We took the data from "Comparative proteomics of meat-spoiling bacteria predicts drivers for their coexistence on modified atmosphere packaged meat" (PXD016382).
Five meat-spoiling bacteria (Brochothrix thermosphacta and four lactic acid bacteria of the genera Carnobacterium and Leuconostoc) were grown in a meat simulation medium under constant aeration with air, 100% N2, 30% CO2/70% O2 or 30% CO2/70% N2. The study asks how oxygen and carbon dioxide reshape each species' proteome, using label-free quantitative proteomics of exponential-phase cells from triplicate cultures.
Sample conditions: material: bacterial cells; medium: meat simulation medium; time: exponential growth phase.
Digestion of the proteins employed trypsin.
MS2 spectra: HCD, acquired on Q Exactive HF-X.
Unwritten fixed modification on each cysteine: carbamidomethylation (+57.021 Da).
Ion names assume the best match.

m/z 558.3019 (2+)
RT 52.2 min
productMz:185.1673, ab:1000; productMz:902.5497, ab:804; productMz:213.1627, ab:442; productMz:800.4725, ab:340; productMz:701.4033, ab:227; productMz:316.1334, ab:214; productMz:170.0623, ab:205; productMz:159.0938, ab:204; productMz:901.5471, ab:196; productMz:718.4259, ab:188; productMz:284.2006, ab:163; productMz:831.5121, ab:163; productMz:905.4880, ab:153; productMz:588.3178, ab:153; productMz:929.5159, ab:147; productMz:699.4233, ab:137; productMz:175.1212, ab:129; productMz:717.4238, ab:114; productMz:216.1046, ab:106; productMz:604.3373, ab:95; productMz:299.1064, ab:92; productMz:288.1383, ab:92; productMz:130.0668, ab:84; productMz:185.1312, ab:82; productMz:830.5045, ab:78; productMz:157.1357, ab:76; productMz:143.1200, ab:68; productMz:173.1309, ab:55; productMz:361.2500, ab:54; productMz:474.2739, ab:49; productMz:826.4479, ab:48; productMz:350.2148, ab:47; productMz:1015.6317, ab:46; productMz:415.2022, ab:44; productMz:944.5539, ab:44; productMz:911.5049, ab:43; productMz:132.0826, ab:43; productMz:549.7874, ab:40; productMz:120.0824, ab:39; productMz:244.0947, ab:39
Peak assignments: 175.1212 = y1, 474.2739 = y4, 588.3178 = y5, 701.4033 = y6, 800.4725 = y7, 929.5159 = y8, 316.1334 = b2, 415.2022 = b3, 911.5049 = y8-H2O, 288.1383 = a2, 549.7874 = precursor-NH3²⁺, 159.0938 = immonium W
Putative peptide: WEVLNAIDR
Reliability: almost certain
Also possible: none close
Monoisotopic mass: 1114.5771 Da | Bonds covered: 6 of 8 | Protein: TIGR01212 family radical SAM protein (RAK27_15315, A0AAW9K720) | Position in protein: 292-300 | Measured neutral mass: 1114.589 Da | Residues the ladder does not order: A6-D8